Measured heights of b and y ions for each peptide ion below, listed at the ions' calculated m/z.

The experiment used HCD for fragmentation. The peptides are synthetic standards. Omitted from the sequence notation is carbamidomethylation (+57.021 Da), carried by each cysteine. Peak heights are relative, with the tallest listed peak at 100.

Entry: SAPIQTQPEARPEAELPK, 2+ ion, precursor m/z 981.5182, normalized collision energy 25
147.113 : 2.08% "y1"
244.166 : 53.37% "y2"
256.129 : 7.26% "b3"
357.250 : 8.97% "y3"
497.272 : 3.40% "b5"
557.329 : 2.92% "y5"
598.320 : 3.54% "b6"
726.378 : 7.35% "b7"
783.425 : 2.80% "y7"
797.415 : 11.91% "y14 2+"
803.397 : 3.88% "b15 2+"
859.939 : 13.35% "b16 2+"
902.484 : 100.00% "y16 2+"
908.465 : 2.98% "b17 2+"
1010.563 : 4.00% "y9"
1179.612 : 6.98% "b11"
1236.658 : 42.04% "y11"
1364.717 : 3.61% "y12"
1465.765 : 13.64% "y13"
1593.823 : 7.78% "y14"
1605.787 : 3.21% "b15"
1718.871 : 32.93% "b16"

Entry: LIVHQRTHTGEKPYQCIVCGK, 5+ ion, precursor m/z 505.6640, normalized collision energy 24
147.113 : 2.56% "y1"
182.586 : 1.53% "y3 2+"
204.134 : 6.24% "y2"
227.175 : 30.76% "b2"
232.120 : 4.83% "y4 2+"
288.662 : 2.01% "y5 2+"
326.244 : 1.31% "b3"
329.195 : 1.15% "b8 3+"
362.877 : 2.29% "b9 3+"
364.165 : 46.34% "y3"
368.678 : 6.30% "y6 2+"
424.898 : 1.16% "b11 3+"
432.707 : 1.17% "y7 2+"
463.233 : 100.00% "y4"
493.288 : 12.06% "b8 2+"
513.915 : 6.32% "y13 3+"
514.239 : 5.38% "y8 2+"
554.302 : 3.38% "b14 3+"
562.765 : 2.49% "y9 2+"
593.284 : 1.56% "y15 3+"
596.988 : 15.25% "b15 3+"
636.844 : 2.57% "b11 2+"
645.317 : 7.99% "y16 3+"
650.332 : 70.46% "b16 3+"
688.027 : 22.50% "b17 3+"
691.334 : 2.34% "y11 2+"
719.844 : 5.54% "y12 2+"
721.049 : 2.48% "b18 3+"
733.690 : 4.10% "y18 3+"
736.348 : 14.09% "y6"
770.368 : 3.16% "y13 2+"

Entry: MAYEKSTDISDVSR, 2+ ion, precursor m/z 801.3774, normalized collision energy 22
175.119 : 6.08% "y1"
203.085 : 12.82% "b2"
262.151 : 6.38% "y2"
361.219 : 29.91% "y3"
366.148 : 21.61% "b3"
476.246 : 5.84% "y4"
495.191 : 44.73% "b4"
554.286 : 18.25% "y10 2+"
563.278 : 21.30% "y5"
618.807 : 18.32% "y11 2+"
623.286 : 20.40% "b5"
676.362 : 44.92% "y6"
700.339 : 62.74% "y12 2+"
710.318 : 16.14% "b6"
735.857 : 22.06% "y13 2+"
791.389 : 17.66% "y7"
811.365 : 4.23% "b7"
892.437 : 29.54% "y8"
926.392 : 28.66% "b8"
979.469 : 100.00% "y9"
1039.476 : 9.82% "b9"
1107.564 : 28.64% "y10"
1126.509 : 3.59% "b10"
1236.607 : 12.92% "y11"
1241.535 : 14.43% "b11"

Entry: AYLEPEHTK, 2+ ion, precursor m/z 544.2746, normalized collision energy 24
147.113 : 1.87% "y1"
235.108 : 65.43% "b2"
248.160 : 3.89% "y2"
306.161 : 4.59% "y5 2+"
348.192 : 29.20% "b3"
370.682 : 0.67% "y6 2+"
385.219 : 4.10% "y3"
427.224 : 32.47% "y7 2+"
477.234 : 15.71% "b4"
508.756 : 17.64% "y8 2+"
514.262 : 1.41% "y4"
574.287 : 0.31% "b5"
611.315 : 100.00% "y5"
703.330 : 0.59% "b6"
740.357 : 43.48% "y6"
840.389 : 2.21% "b7"
853.441 : 70.46% "y7"
941.436 : 1.68% "b8"
1016.505 : 1.43% "y8"

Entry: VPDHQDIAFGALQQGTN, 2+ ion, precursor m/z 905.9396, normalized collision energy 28
133.061 : 26.66% "y1"
197.128 : 2.63% "b2"
234.108 : 20.15% "y2"
291.130 : 15.45% "y3"
312.155 : 2.15% "b3"
419.188 : 76.61% "y4"
449.214 : 7.64% "b4"
540.759 : 13.00% "b10 2+"
547.247 : 36.77% "y5"
576.278 : 40.89% "b11 2+"
577.273 : 13.29% "b5"
632.820 : 16.10% "b12 2+"
660.331 : 22.58% "y6"
692.300 : 26.66% "b6"
696.849 : 24.54% "b13 2+"
731.368 : 7.07% "y7"
760.878 : 35.64% "b14 2+"
788.390 : 18.92% "y8"
789.389 : 29.30% "b15 2+"
805.384 : 66.55% "b7"
839.913 : 11.03% "b16 2+"
856.405 : 8.01% "y16 2+"
876.421 : 77.64% "b8"
935.458 : 17.14% "y9"
1006.495 : 15.26% "y10"
1023.489 : 78.03% "b9"
1080.511 : 27.61% "b10"
1151.548 : 100.00% "b11"
1264.632 : 90.38% "b12"
1392.691 : 70.61% "b13"
1520.749 : 16.30% "b14"
1577.771 : 3.62% "b15"

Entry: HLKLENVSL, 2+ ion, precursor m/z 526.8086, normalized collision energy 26
110.071 : 17.27% "H immonium"
132.102 : 15.94% "y1"
219.134 : 78.86% "y2"
251.150 : 28.32% "b2"
318.202 : 5.09% "y3"
368.211 : 12.46% "b6 2+"
379.245 : 2.21% "b3"
417.745 : 100.00% "b7 2+"
432.245 : 2.30% "y4"
461.261 : 92.72% "b8 2+"
492.329 : 4.38% "b4"
561.288 : 1.98% "y5"
621.372 : 16.91% "b5"
735.415 : 20.81% "b6"
802.467 : 26.20% "y7"
834.483 : 62.50% "b7"
915.551 : 19.13% "y8"
921.515 : 7.70% "b8"

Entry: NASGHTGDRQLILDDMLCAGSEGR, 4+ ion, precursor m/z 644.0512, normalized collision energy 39
175.119 : 44.87% "y1"
181.095 : 12.61% "y3 2+"
186.087 : 11.41% "b2"
232.140 : 28.17% "y2"
361.183 : 8.31% "y3"
368.656 : 8.01% "y7 2+"
448.215 : 18.38% "y4"
467.200 : 9.11% "b5"
505.237 : 87.11% "y5"
512.731 : 13.04% "b10 2+"
569.273 : 37.70% "b11 2+"
576.274 : 82.28% "y6"
625.815 : 27.64% "b12 2+"
682.357 : 16.82% "b13 2+"
736.304 : 84.62% "y7"
739.871 : 21.53% "b14 2+"
797.384 : 100.00% "b15 2+"
849.388 : 9.29% "y8"
862.905 : 9.31% "b16 2+"
1137.540 : 7.48% "b11"
1250.624 : 5.35% "b12"
1593.762 : 9.40% "b15"

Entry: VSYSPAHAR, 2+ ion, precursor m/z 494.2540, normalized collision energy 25
175.119 : 3.69% "y1"
187.108 : 27.37% "b2"
246.156 : 6.48% "y2"
276.156 : 26.54% "y5 2+"
319.672 : 23.50% "y6 2+"
350.171 : 8.86% "b3"
383.215 : 4.87% "y3"
401.204 : 51.95% "y7 2+"
437.203 : 18.37% "b4"
444.720 : 51.56% "y8 2+"
454.252 : 5.74% "y4"
551.305 : 100.00% "y5"
638.337 : 54.93% "y6"
742.352 : 1.69% "b7"
801.400 : 52.15% "y7"
888.432 : 32.54% "y8"